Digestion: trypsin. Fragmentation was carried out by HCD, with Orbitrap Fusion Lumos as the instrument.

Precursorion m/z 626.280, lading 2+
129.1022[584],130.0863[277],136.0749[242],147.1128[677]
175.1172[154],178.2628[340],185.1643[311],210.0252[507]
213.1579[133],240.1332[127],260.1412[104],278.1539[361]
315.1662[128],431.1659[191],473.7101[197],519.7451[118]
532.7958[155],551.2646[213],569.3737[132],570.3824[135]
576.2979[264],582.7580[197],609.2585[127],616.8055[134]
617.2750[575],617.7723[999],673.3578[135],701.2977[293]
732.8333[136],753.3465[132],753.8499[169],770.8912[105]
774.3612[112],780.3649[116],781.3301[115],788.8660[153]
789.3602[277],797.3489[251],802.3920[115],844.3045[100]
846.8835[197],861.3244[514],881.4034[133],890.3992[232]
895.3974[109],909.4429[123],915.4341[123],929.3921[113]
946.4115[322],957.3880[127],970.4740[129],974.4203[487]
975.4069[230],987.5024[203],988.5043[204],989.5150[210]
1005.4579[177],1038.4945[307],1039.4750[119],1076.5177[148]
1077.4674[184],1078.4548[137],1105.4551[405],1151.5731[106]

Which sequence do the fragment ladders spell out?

The precursor at m/z 626.280, charge 2+, has a neutral mass of 1250.545 Da.

Starting from water plus a proton (19.018), the y series reads from the C-terminus:
y1 147.1128: +128.0950 = K
y2 278.1539: +131.0411 = M
y4 551.2646: +273.1107 = a gap that may be C(+57.02) + L/I, or S + W (this step gives no order)
y6 781.3301: +230.0655 = maybe D + D
From the last y ion to the whole peptide (MH+): 470.22 = an open gap

b series, read from the N-terminus, starting from a proton (1.007):
b? 701.2977: +700.2904 = an open gap
b? 861.3244: +160.0267 = C(+57.02)
b? 974.4203: +113.0959 = L/I
b? 1105.4551: +131.0348 = M
From: last b ion; to: whole peptide (MH+ - H2O); difference: 128.09 = K

Partial sequence: [gap 470.22][gap 230.0655]C(cam)LMK. L = Leu or Ile.

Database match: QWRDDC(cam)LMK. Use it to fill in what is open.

The gap of 470.22 is QWR, calculated 470.239.
The gap of 230.0655 is DD, calculated 230.054.
Peptide mass: 1250.554 Da (calculated).

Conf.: high, 90%
Marked peaks: 147.1128 is y1 +K, 278.1539 is y2 +M, 551.2646 is y4 +C(cam)L, 781.3301 is y6 +DD, 701.2977 is b5, 861.3244 is b6 +C(cam), 431.1659 is b6^2, 974.4203 is b7 +L, 1105.4551 is b8 +M, 129.1022 is y1-H2O, 130.0863 is y1-NH3, 260.1412 is y2-H2O, 844.3045 is b6-NH3, 957.3880 is b7-NH3, 1077.4674 is a8, 617.2750 is prec-H2O^2, 617.7723 is prec-NH3^2